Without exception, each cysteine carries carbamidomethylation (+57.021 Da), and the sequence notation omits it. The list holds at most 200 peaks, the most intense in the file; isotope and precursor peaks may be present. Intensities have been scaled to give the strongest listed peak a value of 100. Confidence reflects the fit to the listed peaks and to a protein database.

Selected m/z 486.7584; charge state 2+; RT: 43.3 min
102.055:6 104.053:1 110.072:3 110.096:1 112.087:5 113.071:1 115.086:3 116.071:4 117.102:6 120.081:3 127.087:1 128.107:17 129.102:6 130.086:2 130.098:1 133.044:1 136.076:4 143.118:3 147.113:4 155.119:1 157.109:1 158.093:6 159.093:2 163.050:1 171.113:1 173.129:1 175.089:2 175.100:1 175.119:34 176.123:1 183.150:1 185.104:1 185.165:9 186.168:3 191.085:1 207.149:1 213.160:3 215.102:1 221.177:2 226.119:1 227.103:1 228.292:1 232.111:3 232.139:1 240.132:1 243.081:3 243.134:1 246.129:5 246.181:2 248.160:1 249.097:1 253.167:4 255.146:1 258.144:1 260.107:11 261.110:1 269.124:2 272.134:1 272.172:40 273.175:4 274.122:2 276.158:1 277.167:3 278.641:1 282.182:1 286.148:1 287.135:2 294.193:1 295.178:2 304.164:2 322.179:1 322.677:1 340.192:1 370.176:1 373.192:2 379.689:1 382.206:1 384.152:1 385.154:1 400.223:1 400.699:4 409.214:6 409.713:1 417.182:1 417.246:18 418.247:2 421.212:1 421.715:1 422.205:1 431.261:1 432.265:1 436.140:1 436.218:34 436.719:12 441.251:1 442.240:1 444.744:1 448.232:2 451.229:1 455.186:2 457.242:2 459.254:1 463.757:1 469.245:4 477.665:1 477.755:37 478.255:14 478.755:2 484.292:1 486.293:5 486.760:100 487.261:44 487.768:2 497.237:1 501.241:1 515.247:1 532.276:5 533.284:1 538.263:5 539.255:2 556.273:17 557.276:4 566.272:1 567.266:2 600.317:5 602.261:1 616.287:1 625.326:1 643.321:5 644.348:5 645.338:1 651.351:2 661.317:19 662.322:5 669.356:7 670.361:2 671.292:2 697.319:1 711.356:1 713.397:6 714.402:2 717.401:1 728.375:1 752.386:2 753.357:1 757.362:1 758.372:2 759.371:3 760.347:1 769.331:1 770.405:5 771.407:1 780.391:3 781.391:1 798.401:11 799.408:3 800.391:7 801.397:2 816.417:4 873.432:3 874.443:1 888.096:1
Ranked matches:
#1 [Acetyl]-LREDLER (confidence 90%)
PTMs: acetylation on the N-terminus | Explained intensity: 57% | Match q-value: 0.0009 | Residues whose order the peaks leave open: none
Labelled peaks:
m/z 175.119: y1
m/z 304.164: y2
m/z 417.246: y3
m/z 532.276: y4
m/z 661.317: y5
m/z 409.214: y6^2
m/z 441.251: b3
m/z 556.273: b4
m/z 278.641: b4^2
m/z 669.356: b5
m/z 798.401: b6
m/z 157.109: y1-18
m/z 158.093: y1-17
m/z 287.135: y2-17
m/z 400.223: y3-17
m/z 515.247: y4-17
m/z 800.391: y6-17
m/z 400.699: y6-17^2
m/z 294.193: b2-18
m/z 295.178: b2-17
m/z 538.263: b4-18
m/z 651.351: b5-18
m/z 780.391: b6-18
m/z 128.107: a1
m/z 770.405: a6
m/z 477.755: precursor-18^2
m/z 486.760: precursor^2
m/z 243.134: int(LE)
m/z 102.055: immonium E
m/z 112.087: immonium R-17
m/z 176.123: y1 13C
m/z 409.713: y6^2 13C
m/z 418.247: y3 13C
m/z 478.255: precursor-18^2 13C
m/z 478.755: precursor-18^2 13C2
m/z 487.261: precursor^2 13C
m/z 533.284: y4 13C
m/z 557.276: b4 13C
m/z 662.322: y5 13C
m/z 670.361: b5 13C
m/z 771.407: a6 13C
m/z 781.391: b6-18 13C
m/z 799.408: b6 13C
m/z 801.397: y6-17 13C

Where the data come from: The material is from Bombyx mori. Experimental condition: material: whole animal; time: pupa, day 3 post-pupation; stage: pupa. The proteins underwent trypsin digestion. Instrument and fragmentation method: Orbitrap Exploris 480, HCD.